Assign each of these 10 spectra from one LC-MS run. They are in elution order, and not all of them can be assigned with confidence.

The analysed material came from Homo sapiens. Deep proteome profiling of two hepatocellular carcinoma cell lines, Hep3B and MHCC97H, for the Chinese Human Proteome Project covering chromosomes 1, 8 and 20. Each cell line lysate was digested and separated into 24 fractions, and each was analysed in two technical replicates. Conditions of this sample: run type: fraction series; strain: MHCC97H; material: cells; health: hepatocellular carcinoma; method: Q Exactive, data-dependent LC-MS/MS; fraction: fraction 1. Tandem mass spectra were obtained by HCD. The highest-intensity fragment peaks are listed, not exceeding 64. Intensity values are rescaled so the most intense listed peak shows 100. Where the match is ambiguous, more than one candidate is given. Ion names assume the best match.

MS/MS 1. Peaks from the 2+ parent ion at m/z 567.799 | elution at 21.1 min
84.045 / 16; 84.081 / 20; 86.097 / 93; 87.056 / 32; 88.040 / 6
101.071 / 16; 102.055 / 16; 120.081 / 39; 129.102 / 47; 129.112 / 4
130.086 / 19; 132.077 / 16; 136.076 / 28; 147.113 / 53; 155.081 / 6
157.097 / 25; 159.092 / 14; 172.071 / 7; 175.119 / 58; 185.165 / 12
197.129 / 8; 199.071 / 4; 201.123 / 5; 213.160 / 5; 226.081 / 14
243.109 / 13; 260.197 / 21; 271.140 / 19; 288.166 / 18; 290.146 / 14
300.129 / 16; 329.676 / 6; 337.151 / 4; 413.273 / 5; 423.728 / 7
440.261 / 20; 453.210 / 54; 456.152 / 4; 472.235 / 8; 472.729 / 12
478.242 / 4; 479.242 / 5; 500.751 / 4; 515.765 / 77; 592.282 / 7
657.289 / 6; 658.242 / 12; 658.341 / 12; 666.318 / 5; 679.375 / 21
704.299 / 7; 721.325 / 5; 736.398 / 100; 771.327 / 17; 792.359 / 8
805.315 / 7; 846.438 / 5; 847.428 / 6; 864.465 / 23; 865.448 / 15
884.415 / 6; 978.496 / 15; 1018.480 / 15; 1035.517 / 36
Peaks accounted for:
y6 736.398
immonium L/I 86.097
y1 175.119
y3 453.210
a2 129.102
y9 1035.517
immonium N 87.056
immonium Y 136.076
b2 157.097
y7 864.465
y5 679.375
b3 271.140
immonium Q 101.071
int. GNQ 300.129
immonium Q-NH3 84.045
y8 978.496
y2 290.146
int. NQ 243.109
y7-H2O^2 423.728
int. GN 172.071
y7-NH3 847.428
immonium D 88.040
y7-H2O 846.438
Assignment: VGNQGLLYDR, probability 99%
Formula: C49H79N15O16
Monoisotopic mass: 1133.5829 Da
Share of listed intensity explained: 55%
Bonds covered: 8 of 9
From protein: Molybdenum cofactor sulfurase (MOCOS, Q96EN8)
Species: Homo sapiens

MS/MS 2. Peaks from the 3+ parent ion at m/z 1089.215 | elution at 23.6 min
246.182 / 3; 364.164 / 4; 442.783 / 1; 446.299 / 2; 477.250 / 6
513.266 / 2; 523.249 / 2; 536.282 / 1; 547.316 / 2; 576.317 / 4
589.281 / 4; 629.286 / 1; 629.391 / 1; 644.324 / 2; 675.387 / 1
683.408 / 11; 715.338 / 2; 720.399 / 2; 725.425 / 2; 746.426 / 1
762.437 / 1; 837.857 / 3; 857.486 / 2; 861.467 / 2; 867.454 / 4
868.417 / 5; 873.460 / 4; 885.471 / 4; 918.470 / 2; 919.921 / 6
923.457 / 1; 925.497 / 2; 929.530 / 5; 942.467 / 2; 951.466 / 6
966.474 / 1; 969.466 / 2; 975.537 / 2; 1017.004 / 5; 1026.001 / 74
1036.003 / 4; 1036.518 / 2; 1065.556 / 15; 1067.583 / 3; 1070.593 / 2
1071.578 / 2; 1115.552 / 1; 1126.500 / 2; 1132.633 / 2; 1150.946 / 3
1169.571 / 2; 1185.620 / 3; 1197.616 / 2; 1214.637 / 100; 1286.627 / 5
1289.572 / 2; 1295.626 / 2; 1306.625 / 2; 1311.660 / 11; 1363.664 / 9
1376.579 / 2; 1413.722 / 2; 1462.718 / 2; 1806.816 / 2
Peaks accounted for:
y19^2 1026.001
y12 1363.664
y17^2 919.921
y19-H2O^2 1017.004
y2 246.182
y10 1169.571
y8 925.497
y11 1306.625
y13 1462.718
b10-H2O 1197.616
y9-H2O 1036.518
y4 446.299
y18^2 969.466
y7 762.437
Assignment: IDAWM[Oxidation]LDILKIVSSSDVGHDEYSTQSLVK, probability 90%
Formula: C144H229N35O49S
Monoisotopic mass: 3264.6224 Da
Share of listed intensity explained: 31%
Bonds covered: 11 of 28
From protein: Spectrin beta chain, non-erythrocytic 1 (SPTBN1, Q01082)
Species: Homo sapiens

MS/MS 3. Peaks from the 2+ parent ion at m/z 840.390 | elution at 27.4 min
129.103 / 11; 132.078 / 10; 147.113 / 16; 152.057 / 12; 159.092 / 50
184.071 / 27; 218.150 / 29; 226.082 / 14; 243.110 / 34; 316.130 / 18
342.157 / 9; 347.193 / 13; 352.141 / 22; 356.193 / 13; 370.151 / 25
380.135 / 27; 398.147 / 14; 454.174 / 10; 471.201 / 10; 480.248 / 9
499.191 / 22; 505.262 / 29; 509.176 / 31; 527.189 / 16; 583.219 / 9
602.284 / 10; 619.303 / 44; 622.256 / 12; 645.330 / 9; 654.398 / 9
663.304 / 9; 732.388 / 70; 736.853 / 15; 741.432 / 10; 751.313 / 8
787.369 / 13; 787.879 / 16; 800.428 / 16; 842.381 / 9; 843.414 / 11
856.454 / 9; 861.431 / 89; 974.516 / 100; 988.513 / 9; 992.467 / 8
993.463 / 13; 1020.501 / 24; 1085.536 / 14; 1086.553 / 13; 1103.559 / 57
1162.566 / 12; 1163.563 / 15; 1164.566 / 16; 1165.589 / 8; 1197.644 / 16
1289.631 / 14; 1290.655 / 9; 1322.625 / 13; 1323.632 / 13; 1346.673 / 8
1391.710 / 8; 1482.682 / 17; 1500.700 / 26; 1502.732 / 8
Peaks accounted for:
y9 974.516
y8 861.431
y7 732.388
y10 1103.559
immonium W 159.092
y6 619.303
y2 218.150
y5 505.262
int. WE 316.130
y1 147.113
y14-H2O^2 736.853
y11 1289.631
y3 347.193
y1-H2O 129.103
y8-H2O 843.414
y6-NH3 602.284
Assignment: [Acetyl]-M[Oxidation]SGGWELELNGTEAK, probability 90%
Formula: C71H110N18O27S
Monoisotopic mass: 1678.7509 Da
Share of listed intensity explained: 46%
Bonds covered: 10 of 14
From protein: Complement component 1 Q subcomponent-binding protein, mitochondrial (C1QBP, Q07021)
Species: Homo sapiens

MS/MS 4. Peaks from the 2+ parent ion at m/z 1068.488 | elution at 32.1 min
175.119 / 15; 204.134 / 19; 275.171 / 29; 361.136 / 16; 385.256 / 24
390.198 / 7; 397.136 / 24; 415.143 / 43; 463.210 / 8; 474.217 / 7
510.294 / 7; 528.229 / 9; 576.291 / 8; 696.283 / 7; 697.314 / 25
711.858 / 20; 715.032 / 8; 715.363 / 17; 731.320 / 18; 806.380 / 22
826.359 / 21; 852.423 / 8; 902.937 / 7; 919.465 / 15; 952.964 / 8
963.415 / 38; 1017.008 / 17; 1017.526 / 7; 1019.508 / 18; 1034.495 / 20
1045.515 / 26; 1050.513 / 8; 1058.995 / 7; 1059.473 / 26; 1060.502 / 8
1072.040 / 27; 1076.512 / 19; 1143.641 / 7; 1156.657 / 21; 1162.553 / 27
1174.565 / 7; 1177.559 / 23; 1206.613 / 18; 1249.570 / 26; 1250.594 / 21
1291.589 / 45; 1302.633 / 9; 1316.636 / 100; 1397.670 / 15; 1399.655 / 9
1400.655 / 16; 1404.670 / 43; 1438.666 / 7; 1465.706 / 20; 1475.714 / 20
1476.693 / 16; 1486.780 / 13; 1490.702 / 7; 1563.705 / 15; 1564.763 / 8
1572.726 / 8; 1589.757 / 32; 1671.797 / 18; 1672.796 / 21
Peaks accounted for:
y12 1291.589
b4-H2O 415.143
y13 1404.670
y9 963.415
y15 1589.757
y3 275.171
parent-NH3^2 1059.473
y7 697.314
y11 1177.559
y8 826.359
y14 1475.714
y2 204.134
b7 731.320
b5-H2O 528.229
y15-NH3 1572.726
y18^2 952.964
parent-H2O^2 1058.995
b13 1438.666
y4 390.198
Assignment: DDTTLNALNTLHESGYDAGK with an M+1 precursor, probability 80%; alternatively DDTTLN[Deamidated]ALNTLHESGYDAGK, probability 10%
The extra dalton could be deamidation or an isotope peak.
From protein: Arginine-glutamic acid dipeptide repeats protein (RERE, Q9P2R6)
Species: Homo sapiens

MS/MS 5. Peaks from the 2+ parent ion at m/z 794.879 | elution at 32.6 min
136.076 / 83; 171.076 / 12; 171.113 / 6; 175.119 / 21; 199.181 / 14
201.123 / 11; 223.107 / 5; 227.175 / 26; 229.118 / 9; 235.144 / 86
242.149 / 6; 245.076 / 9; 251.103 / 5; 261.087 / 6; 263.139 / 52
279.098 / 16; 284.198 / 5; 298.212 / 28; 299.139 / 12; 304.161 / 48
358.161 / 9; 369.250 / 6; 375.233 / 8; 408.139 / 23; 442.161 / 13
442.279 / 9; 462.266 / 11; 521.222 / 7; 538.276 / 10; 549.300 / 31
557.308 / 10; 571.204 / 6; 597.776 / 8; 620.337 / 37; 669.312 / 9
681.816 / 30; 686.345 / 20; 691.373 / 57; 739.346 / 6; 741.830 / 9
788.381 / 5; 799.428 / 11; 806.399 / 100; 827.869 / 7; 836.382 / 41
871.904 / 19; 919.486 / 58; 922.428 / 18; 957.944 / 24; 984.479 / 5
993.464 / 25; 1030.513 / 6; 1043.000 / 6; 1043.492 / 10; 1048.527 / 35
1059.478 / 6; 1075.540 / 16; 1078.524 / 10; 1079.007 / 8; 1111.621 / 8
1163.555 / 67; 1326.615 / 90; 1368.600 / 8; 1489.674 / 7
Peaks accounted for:
y8 806.399
y12 1326.615
a2 235.144
immonium Y 136.076
y11 1163.555
y9 919.486
y7 691.373
b2 263.139
y6 620.337
y10 1048.527
y5 549.300
int. YDE 408.139
y1 175.119
int. YD 279.098
int. YYD 442.161
y4 462.266
int. SL 201.123
int. LD 229.118
int. DEL 358.161
int. DE 245.076
y3 375.233
int. YDEL 521.222
y13 1489.674
int. YYDE 571.204
y10-H2O 1030.513
int. YD-CO 251.103
Assignment: VYYDELDAASSSLR, probability 99%
Formula: C69H105N17O26
Monoisotopic mass: 1587.7417 Da
Share of listed intensity explained: 63%
Bonds covered: 12 of 13
From protein: Pleckstrin homology domain-containing family A member 6 (PLEKHA6, Q9Y2H5)
Species: Homo sapiens

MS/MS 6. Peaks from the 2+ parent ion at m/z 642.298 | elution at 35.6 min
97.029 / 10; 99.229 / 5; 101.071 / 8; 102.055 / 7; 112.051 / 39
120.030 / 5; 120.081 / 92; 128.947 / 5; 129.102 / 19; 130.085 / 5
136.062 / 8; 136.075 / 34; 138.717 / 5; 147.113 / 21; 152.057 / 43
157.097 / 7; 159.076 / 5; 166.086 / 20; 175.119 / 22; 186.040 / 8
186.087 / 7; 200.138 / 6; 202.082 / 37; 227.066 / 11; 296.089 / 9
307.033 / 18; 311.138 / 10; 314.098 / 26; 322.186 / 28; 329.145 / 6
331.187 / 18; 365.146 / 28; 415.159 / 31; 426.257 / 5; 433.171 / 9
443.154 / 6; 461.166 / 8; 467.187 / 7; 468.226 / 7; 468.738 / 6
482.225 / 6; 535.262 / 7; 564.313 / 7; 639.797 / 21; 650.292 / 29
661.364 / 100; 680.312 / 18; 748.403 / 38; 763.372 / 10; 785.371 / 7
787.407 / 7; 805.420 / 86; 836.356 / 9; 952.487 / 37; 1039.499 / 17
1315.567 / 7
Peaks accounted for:
y5 661.364
immonium F 120.081
y7 805.420
y6 748.403
y8 952.487
y2 322.186
b3-H2O 314.098
y1 175.119
y5^2 331.187
b2-H2O 227.066
b4-H2O 461.166
a1 102.055
y4 564.313
y7-H2O 787.407
Assignment: EN[Deamidated]SFGSPLEFR, probability 99%
Formula: C57H82N14O20
Monoisotopic mass: 1282.5830 Da
Share of listed intensity explained: 46%
Bonds covered: 7 of 10
From protein: Serine/arginine repetitive matrix protein 2 (SRRM2, Q9UQ35)
Species: Homo sapiens

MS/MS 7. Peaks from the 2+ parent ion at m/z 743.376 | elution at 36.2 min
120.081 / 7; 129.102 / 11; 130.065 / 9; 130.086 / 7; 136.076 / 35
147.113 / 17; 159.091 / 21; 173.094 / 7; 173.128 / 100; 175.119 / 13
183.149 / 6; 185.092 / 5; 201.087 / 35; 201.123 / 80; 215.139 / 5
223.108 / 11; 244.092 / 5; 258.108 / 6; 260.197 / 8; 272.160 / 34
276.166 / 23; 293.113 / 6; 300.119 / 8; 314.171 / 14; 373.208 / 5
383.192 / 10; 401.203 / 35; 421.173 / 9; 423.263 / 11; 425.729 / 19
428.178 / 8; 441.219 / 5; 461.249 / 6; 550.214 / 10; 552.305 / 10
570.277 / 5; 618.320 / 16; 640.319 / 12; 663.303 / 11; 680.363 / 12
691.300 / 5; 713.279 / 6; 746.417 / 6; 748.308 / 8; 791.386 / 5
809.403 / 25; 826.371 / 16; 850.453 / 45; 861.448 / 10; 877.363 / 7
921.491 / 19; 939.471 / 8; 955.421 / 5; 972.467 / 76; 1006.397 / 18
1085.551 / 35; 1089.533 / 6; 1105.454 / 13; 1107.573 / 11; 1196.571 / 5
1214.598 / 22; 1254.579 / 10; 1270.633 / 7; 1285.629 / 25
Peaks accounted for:
a2 173.128
b2 201.123
y7 972.467
y8 1085.551
b4 401.203
int. AE 201.087
immonium Y 136.076
b3 272.160
y10 1285.629
y6 809.403
y9 1214.598
y1 147.113
int. LAE 314.171
y5 680.363
y3 423.263
y1-H2O 129.102
b4-H2O 383.192
int. YEQE 550.214
y4 552.305
int. YEQ 421.173
y2 260.197
int. AE-CO 173.094
y1-NH3 130.086
int. EQ 258.108
int. YE 293.113
a4 373.208
y6-H2O 791.386
Assignment: SLAEIYEQEYIK, probability 99%
Formula: C68H104N14O23
Monoisotopic mass: 1484.7399 Da
Share of listed intensity explained: 62%
Bonds covered: 10 of 11
From protein: U3 small nucleolar ribonucleoprotein protein MPP10 (MPHOSPH10, O00566)
Species: Homo sapiens

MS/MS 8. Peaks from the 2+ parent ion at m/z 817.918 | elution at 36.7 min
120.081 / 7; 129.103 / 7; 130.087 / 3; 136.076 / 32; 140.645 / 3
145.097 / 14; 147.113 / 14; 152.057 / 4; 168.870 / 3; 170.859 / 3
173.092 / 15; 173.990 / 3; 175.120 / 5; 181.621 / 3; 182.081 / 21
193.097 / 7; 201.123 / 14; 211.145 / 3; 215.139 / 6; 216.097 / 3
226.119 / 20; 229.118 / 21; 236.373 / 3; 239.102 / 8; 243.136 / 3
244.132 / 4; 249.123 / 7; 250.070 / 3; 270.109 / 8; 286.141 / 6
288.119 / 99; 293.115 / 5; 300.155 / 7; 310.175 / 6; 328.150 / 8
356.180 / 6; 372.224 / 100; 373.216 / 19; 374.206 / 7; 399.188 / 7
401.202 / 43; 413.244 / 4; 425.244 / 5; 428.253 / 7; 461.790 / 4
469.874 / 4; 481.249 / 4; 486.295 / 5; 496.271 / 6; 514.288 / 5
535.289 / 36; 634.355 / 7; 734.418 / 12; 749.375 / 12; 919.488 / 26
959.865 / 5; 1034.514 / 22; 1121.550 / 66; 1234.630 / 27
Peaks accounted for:
y3 372.224
b3 288.119
y10 1121.550
b4 401.202
y4 535.289
immonium Y 136.076
y11 1234.630
y8 919.488
y9 1034.514
int. DL 229.118
int. PQ 226.119
b2 173.092
a2 145.097
int. LS 201.123
y1 147.113
b3-H2O 270.109
y5 634.355
y1-H2O 129.103
int. ADL 300.155
b5-H2O 496.271
int. N[Deamidated]GI 286.141
b5 514.288
a5 486.295
y1-NH3 130.087
Assignment: TADLLSN[Deamidated]GIDVYPQK, probability 99%
Formula: C72H115N17O26
Monoisotopic mass: 1633.8199 Da
Share of listed intensity explained: 74%
Bonds covered: 10 of 14
From protein: Septin-9 (SEPTIN9, Q9UHD8)
Species: Homo sapiens

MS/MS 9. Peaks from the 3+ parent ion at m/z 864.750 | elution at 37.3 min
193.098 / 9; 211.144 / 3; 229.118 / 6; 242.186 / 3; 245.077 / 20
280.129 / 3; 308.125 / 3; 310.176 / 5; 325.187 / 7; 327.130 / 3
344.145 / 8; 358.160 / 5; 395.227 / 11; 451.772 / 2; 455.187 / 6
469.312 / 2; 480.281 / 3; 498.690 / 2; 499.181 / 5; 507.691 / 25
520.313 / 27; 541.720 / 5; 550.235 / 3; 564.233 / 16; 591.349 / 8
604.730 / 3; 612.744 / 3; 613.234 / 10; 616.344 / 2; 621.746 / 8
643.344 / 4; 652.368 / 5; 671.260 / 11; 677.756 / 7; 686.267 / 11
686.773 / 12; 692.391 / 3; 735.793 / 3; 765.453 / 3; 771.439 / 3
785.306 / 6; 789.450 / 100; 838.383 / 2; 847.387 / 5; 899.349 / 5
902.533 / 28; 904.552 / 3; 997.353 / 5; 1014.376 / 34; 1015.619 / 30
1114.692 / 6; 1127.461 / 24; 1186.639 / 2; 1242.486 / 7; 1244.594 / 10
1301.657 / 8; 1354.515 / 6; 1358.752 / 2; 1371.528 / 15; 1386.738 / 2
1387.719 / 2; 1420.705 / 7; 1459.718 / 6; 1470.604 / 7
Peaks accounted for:
y7 789.450
y9 1015.619
y8 902.533
y4 520.313
y7^2 395.227
y5 591.349
int. DID 344.145
y10 1114.692
int. IDE 358.160
y2 310.176
int. PTAPLY 643.344
y6 692.391
int. PTAPL 480.281
y7-H2O 771.439
y8^2 451.772
y12 1358.752
Assignment: [Carbamyl]-M[Oxidation]ENQSENNDIDEVIIPTAPLYK, probability 90%
Formula: C110H174N28O42S
Monoisotopic mass: 2591.2061 Da
Share of listed intensity explained: 41%
Bonds covered: 9 of 21
From protein: Tumor susceptibility gene 101 protein (TSG101, Q99816)
Species: Homo sapiens

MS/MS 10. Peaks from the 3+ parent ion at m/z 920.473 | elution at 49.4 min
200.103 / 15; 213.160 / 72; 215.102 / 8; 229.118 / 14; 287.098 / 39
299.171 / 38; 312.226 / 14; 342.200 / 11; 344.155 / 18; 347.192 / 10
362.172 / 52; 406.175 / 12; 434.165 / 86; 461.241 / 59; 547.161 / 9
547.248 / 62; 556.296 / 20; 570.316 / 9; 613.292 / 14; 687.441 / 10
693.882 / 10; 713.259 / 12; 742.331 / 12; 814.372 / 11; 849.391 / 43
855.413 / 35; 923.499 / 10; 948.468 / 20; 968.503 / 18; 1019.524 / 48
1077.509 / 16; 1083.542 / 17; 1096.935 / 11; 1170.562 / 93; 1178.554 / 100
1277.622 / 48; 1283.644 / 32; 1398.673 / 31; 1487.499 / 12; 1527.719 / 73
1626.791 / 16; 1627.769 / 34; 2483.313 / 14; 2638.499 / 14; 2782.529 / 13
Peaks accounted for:
y10 1170.562
y13 1527.719
b7^2 461.241
y18^2 1019.524
int. AQV 299.171
y7 855.413
y11 1283.644
y12 1398.673
y8 968.503
y9 1083.542
y14 1626.791
int. VLV 312.226
y5 613.292
y6 742.331
int. LVE 342.200
y3 347.192
Assignment: EQRHK[Carbamyl]AQVLVEDISDILEEHAEK, probability 70%; alternatively [Carbamyl]-EQRHKAQVLVEDISDILEEHAEK, probability 30%
Localization is not certain.
From protein: Rho guanine nucleotide exchange factor 16 (ARHGEF16, Q5VV41)
Species: Homo sapiens